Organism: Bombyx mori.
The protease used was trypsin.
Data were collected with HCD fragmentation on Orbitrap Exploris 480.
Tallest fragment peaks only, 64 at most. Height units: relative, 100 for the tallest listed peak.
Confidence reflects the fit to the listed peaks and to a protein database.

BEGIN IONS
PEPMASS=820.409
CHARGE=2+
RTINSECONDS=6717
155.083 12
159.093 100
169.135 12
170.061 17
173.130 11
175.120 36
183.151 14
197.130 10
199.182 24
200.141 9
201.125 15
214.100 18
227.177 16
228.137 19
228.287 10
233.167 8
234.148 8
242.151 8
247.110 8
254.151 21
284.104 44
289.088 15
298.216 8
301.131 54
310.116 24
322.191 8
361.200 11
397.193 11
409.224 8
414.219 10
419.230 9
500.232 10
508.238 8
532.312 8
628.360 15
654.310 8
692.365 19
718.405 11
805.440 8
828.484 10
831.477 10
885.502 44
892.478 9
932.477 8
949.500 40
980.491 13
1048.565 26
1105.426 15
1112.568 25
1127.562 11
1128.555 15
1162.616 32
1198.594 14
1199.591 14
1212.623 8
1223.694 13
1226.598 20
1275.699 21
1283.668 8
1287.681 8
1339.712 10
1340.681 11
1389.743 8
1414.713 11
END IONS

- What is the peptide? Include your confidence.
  {"WNLNYGSIALM[Oxidation]WR": "very high, 99%"}

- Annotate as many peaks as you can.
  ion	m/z
y1	175.12
y2	361.20
y3	508.24
y5	692.37
y6	805.44
y7	892.48
y8	949.50
y9	1112.57
y10	1226.60
y11	1339.71
b2	301.13
b3	414.22
y5-CH4SO	628.36
y7-CH4SO	828.48
y8-CH4SO	885.50
y8-NH3	932.48
y9-CH4SO	1048.57
y10-CH4SO	1162.62
y11-CH4SO	1275.70
y12-CH4SO	1389.74
b2-NH3	284.10
b3-NH3	397.19
internal IAL	298.22
W immonium	159.09